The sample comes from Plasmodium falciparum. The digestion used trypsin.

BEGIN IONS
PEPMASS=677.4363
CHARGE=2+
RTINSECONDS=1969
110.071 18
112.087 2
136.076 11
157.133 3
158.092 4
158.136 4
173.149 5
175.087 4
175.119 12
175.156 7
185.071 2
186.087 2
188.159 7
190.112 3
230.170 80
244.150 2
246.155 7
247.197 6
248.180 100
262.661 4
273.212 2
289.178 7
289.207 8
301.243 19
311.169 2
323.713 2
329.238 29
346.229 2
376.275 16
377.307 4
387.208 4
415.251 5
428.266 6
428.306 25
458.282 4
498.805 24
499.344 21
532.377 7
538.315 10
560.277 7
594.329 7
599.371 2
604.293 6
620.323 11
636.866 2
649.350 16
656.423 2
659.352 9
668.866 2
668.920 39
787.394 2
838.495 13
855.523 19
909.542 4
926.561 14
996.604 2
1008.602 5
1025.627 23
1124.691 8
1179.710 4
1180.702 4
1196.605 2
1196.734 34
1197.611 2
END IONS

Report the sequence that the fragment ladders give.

Precursor (2+) at m/z 677.4363: neutral mass 1352.858 Da.

y series from the C-terminal end, starting value H2O + H+ (19.018):
y1 376.275: +357.257 = K(+229.16)
y2 532.377: +156.102 = R
y? 855.523: +323.146 = tentatively H + W, order unknown
y? 926.561: +71.038 = A
y? 1025.627: +99.066 = V
From the last y ion to the whole peptide (MH+): 328.24 = V with the terminal +229.16

Series: b; read from: N-terminus; start: a proton (1.007):
b1 329.238: +328.231 = V with the terminal +229.16
b2 428.306: +99.068 = V
b3 499.344: +71.038 = A

Result: (tmt)-VVA[gap 323.146]RK(tmt), incomplete where a mass is shown.

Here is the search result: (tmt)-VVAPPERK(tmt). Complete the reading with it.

PPE weighs 323.148, for the gap of 323.146.
Peptide mass: 1352.855 Da (calculated).

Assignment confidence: very likely, 90%
Ion assignments: {"112.09": "immonium R-NH3", "230.17": "cleaved tag", "301.24": "a1", "329.24": "b1", "376.28": "y1", "428.27": "y5^2", "428.31": "b2", "499.34": "b3", "532.38": "y2", "668.92": "p-NH3^2", "838.50": "y5-NH3", "855.52": "y5", "909.54": "y6-NH3", "926.56": "y6", "1008.60": "y7-NH3", "1025.63": "y7"}